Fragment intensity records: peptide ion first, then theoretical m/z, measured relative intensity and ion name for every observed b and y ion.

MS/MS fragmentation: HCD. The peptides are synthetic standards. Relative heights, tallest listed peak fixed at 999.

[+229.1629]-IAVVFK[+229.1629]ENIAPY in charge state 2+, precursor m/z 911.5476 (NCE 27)
279.134,60 (y2);343.254,30 (b1);350.171,20 (y3)
414.291,30 (b2);513.360,40 (b3);558.881,10 (b6++)
612.428,30 (b4);623.402,30 (b7++);680.424,100 (b8++)
736.966,290 (b9++);759.497,20 (b5);772.484,999 (b10++)
821.011,30 (b11++);1063.599,20 (y7);1210.667,30 (y8)
1309.735,30 (y9);1359.840,10 (b8);1408.804,20 (y10)
1472.924,30 (b9);1479.841,40 (y11);1543.961,60 (b10)

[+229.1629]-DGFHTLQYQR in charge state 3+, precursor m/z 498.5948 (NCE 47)
175.119,370 (y1);303.178,80 (y2);343.677,110 (b4++)
345.197,400 (b1);394.200,70 (b5++);402.219,959 (b2)
466.241,130 (y3);549.287,999 (b3);594.299,170 (y4)
686.346,50 (b4);707.383,140 (y5);808.431,90 (y6)

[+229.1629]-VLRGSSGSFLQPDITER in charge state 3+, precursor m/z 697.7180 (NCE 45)
175.119,999 (y1);299.716,60 (b3++);304.162,120 (y2)
328.226,30 (b4++);329.239,310 (b1);365.690,20 (y6++)
371.742,20 (b5++);405.209,200 (y3);415.258,20 (b6++)
442.323,190 (b2);443.769,60 (b7++);487.285,350 (b8++)
518.293,949 (y4);560.819,390 (b9++);598.424,50 (b3)
617.361,170 (b10++);633.320,230 (y5);681.391,100 (b11++)
730.373,559 (y6);742.477,10 (b5);787.430,50 (b13++)
829.509,20 (b6);858.432,70 (y7);886.531,50 (b7)
959.018,10 (b16++);971.516,80 (y8);973.563,220 (b8)
1118.584,30 (y9);1120.631,180 (b9);1233.715,70 (b10)
1262.638,20 (y11);1349.670,10 (y12);1361.774,20 (b11)
1493.723,30 (y14);1573.854,10 (b13)

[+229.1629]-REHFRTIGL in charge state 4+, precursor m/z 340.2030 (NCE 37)
132.102,430 (y1);189.123,110 (y2);193.639,230 (b1++)
218.129,40 (b3+++);258.161,240 (b2++);319.186,999 (b5+++)
326.690,460 (b3++);352.868,310 (b6+++);386.271,40 (b1)
390.563,120 (b7+++);409.570,20 (b8+++);422.245,20 (y7++)
478.275,50 (b5++);515.314,90 (b2);528.799,100 (b6++)
585.341,50 (b7++);652.373,40 (b3);799.441,30 (b4)

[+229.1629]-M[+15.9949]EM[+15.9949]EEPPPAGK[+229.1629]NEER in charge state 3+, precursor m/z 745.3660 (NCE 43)
175.119,390 (y1);304.162,330 (y2);377.206,70 (b1)
433.204,30 (y3);452.756,20 (y5++);481.267,30 (y6++)
506.248,110 (b2);516.785,20 (y7++);547.247,30 (y4)
565.312,230 (y8++);613.838,599 (y9++);653.284,20 (b3)
662.365,999 (y10++);726.886,40 (y11++);791.407,30 (y12++)
911.369,50 (b5);929.446,10 (y14++);961.526,60 (y6)
965.968,30 (b13++);1032.564,50 (y7);1129.616,260 (y8)
1226.669,210 (y9);1323.722,130 (y10)

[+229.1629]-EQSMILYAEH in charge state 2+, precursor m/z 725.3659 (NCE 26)
156.077,999 (y1);285.119,240 (y2);356.156,230 (y3)
359.213,40 (b1);487.271,30 (b2);519.220,160 (y4)
574.303,40 (b3);632.304,60 (y5);705.344,140 (b4)
818.428,360 (b5);931.512,500 (b6);1094.575,230 (b7)
1165.612,230 (b8);1294.655,460 (b9)

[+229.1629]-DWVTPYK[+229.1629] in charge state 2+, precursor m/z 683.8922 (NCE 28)
345.197,689 (b1);376.276,250 (y1);531.276,400 (b2)
539.339,50 (y2);630.345,619 (b3);636.392,999 (y3)
731.393,589 (b4);737.440,649 (y4);836.508,170 (y5)
991.509,40 (b6);1022.587,180 (y6)

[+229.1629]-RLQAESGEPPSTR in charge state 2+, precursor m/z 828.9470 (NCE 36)
175.119,240 (y1);276.167,30 (y2);386.271,120 (b1)
460.251,20 (y4);550.799,70 (b8++);557.304,999 (y5)
599.325,150 (b9++);627.414,20 (b3);691.367,40 (b11++)
741.891,40 (b12++);743.368,50 (y7);827.494,110 (b5)
830.400,110 (y8);959.443,30 (y9);971.547,60 (b7)
1030.480,40 (y10);1100.590,739 (b8);1158.539,40 (y11)
1271.623,120 (y12);1482.775,40 (b12)

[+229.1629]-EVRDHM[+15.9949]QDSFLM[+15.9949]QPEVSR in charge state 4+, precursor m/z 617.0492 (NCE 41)
175.119,180 (y1);262.151,110 (y2);294.161,130 (y5++)
307.695,10 (b3++);359.213,60 (b1);361.219,250 (y3)
365.208,70 (b4++);381.192,30 (b7+++);419.535,130 (b8+++)
433.738,80 (b5++);448.545,50 (b9+++);458.281,10 (b2)
490.262,210 (y4);507.255,50 (b6++);571.285,60 (b7++)
587.315,999 (y5);614.382,10 (b3);628.798,390 (b8++)
659.312,20 (b14+++);672.314,390 (b9++);715.373,170 (y6)
729.409,100 (b4);745.848,330 (b10++);802.390,80 (b11++)
862.409,40 (y7);866.468,10 (b5)

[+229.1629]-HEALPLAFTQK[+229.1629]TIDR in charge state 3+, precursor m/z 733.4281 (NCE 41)
175.119,999 (y1);184.118,30 (b1++);248.639,80 (b2++)
284.158,160 (b3++);290.146,70 (y2);340.700,110 (b4++)
367.229,320 (b1);389.226,130 (b5++);403.230,50 (y3)
431.271,20 (y5++);445.768,40 (b6++);481.287,20 (b7++)
496.272,450 (b2);504.278,50 (y4);545.825,30 (y7++)
567.309,669 (b3);619.359,30 (y8++);654.877,30 (y9++)
680.393,619 (b4);711.419,20 (y10++);759.946,90 (y11++)
777.446,20 (b5);816.488,30 (y12++);852.006,10 (y13++)
861.536,30 (y5);890.530,50 (b6);916.528,60 (y14++)
961.567,40 (b7);989.594,20 (y6);1012.583,20 (b14++)
1090.642,40 (y7);1518.884,90 (y11)

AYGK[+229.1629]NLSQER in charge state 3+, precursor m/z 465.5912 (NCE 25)
175.119,40 (y1);235.108,130 (b2);260.130,10 (y4++)
292.129,60 (b3);304.162,20 (y2);325.197,70 (b4++)
382.219,40 (b5++);432.220,80 (y3);438.761,110 (b6++)
482.277,10 (b7++);519.252,819 (y4);552.322,90 (y7++)
580.833,999 (y8++);632.336,140 (y5);649.387,50 (b4)
662.365,70 (y9++);746.379,300 (y6);763.430,20 (b5)

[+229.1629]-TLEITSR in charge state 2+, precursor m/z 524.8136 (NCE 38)
175.119,639 (y1);262.151,80 (y2);331.218,230 (b1)
363.199,70 (y3);444.302,190 (b2);476.283,370 (y4)
573.345,999 (b3);605.325,110 (y5);686.429,460 (b4)
718.409,220 (y6);787.476,260 (b5)

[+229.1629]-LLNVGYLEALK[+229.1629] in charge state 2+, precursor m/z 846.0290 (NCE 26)
343.254,609 (b1);376.276,649 (y1);456.338,589 (b2)
489.360,250 (y2);560.397,579 (y3);570.381,460 (b3)
669.450,859 (b4);689.440,380 (y4);726.471,220 (b5)
802.524,350 (y5);889.534,360 (b6);965.587,190 (y6)
1002.619,280 (b7);1022.608,999 (y7);1121.677,240 (y8)
1131.661,410 (b8);1202.698,230 (b9);1235.720,460 (y9)
1315.782,310 (b10);1348.804,410 (y10)